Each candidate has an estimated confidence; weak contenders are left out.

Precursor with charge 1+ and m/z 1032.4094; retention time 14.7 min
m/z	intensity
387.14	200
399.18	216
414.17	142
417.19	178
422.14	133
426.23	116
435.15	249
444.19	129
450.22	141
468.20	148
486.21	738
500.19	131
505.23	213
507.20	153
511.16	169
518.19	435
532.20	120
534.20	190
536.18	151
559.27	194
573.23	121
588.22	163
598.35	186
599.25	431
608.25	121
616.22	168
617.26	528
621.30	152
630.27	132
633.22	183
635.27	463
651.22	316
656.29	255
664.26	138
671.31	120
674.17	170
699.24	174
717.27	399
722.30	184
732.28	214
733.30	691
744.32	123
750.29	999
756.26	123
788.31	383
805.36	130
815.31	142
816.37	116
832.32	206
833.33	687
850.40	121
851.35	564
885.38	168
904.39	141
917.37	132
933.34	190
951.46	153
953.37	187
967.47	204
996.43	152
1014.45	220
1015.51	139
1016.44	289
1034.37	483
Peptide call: VTDTSMDTY
Est. probability: 0.99
Runners-up: nothing close
Modified residues: none
Monoisotopic mass: 1031.4117 Da
Share of listed intensity explained: 38%
Bonds covered: 6 of 8
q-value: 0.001
Fragment assignments: b4-H2O (399.18), b4 (417.19), internal DTSM (435.15), b5-H2O (486.21), y5 (616.22), b6-H2O (617.26), b6 (635.27), y6-H2O (699.24), y6 (717.27), a7 (722.30), b7-H2O (732.28), b7 (750.29), b8-H2O (833.33), b8 (851.35), y8 (933.34)

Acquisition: The biological source of the sample is Homo sapiens. The sample: material: pleural effusion cells; clinical group: epithelioid malignant pleural mesothelioma; extract: HLA class I peptides (W6/32 immunoprecipitation). Digestion protocol: none (no protease). Run on Bruker Daltonics timsTOF series.